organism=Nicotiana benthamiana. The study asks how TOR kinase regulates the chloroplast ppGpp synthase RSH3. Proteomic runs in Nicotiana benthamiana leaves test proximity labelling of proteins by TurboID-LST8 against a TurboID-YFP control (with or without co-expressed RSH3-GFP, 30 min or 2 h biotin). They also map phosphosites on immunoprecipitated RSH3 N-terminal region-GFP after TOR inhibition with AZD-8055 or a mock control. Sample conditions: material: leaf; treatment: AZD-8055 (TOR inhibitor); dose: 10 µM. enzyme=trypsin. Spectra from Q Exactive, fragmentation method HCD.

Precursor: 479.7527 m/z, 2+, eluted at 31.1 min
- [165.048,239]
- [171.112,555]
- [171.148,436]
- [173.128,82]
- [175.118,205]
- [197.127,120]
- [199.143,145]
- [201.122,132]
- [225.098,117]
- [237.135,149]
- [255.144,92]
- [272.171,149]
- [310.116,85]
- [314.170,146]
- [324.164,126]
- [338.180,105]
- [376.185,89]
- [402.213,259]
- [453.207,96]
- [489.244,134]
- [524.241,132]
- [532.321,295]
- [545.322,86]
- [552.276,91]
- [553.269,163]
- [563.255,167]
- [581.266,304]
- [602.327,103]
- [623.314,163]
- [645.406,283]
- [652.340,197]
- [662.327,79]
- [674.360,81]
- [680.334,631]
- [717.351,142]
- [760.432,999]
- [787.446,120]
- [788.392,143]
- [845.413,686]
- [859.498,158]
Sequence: IGADLSHVF (0.99)
PTMs: none
Formula: C44H67N11O13
Monoisotopic mass: 957.4920 Da
Precursor error: -1.2 ppm
Bonds covered: 6 of 8
Residues whose order the peaks leave open: H7-F9
Fragment ions:
- y(3)+, 402.213
- y(4)+, 489.244
- y(5)+, 602.327
- y(6)+, 717.351
- y(7)+, 788.392
- y(8)+, 845.413
- b(2)+, 171.112
- SHV internal, 324.164
- LSH internal, 338.180
- DLSH internal, 453.207